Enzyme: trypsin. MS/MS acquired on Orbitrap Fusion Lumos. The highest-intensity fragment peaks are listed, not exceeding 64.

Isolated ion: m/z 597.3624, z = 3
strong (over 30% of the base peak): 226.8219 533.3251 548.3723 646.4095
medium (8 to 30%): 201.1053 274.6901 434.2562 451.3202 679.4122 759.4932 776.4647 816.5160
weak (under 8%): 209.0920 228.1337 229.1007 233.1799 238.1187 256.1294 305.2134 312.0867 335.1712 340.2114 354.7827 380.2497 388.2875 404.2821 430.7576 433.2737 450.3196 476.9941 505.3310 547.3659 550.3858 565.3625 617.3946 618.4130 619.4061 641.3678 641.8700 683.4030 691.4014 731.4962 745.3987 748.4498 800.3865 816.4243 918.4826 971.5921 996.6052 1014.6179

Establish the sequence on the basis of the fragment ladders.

Charge 3+ and m/z 597.3624 put the neutral mass of the precursor at 1789.065 Da.

y series from the C-terminal end, starting value H2O + H+ (19.018):
y1 451.3202: +432.3024 = K(+304.21)
y2 548.3723: +97.0521 = P
y3 679.4122: +131.0399 = M
y4 776.4647: +97.0525 = P
Difference between MH+ and the last y ion: 1013.61 = an unresolved gap

Series: b; read from: N-terminus; start: a proton (1.007):
b1 434.2562: +433.2489 = E with the terminal +304.21
b2 533.3251: +99.0689 = V
b3 646.4095: +113.0844 = L/I
b4 759.4932: +113.0837 = L/I
b5 816.5160: +57.0228 = G
b7 1014.6179: +198.1019 = a gap that may be P + T (this step gives no order)

Putting the steps together: (+304.21)-EVLLG(198.1019 Da)PMPK(+304.21). This is not a full sequence. Read L as L or I.

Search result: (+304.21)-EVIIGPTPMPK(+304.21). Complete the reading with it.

The gap of 198.1019 is PT, calculated 198.100.
Total: 1789.067 Da calculated, 1789.065 Da from the precursor.

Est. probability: 99%
Assignments:
mz,ion
201.1053,internal PM-CO
229.1007,internal PM
238.1187,internal GPT-H2O
256.1294,internal GPT
274.6901,y2^2
305.2134,intact tag
340.2114,y3^2
434.2562,b1
451.3202,y1
505.3310,a2
533.3251,b2
548.3723,y2
618.4130,a3
646.4095,b3
679.4122,y3
731.4962,a4
759.4932,b4
776.4647,y4
816.5160,b5
996.6052,b7-H2O
1014.6179,b7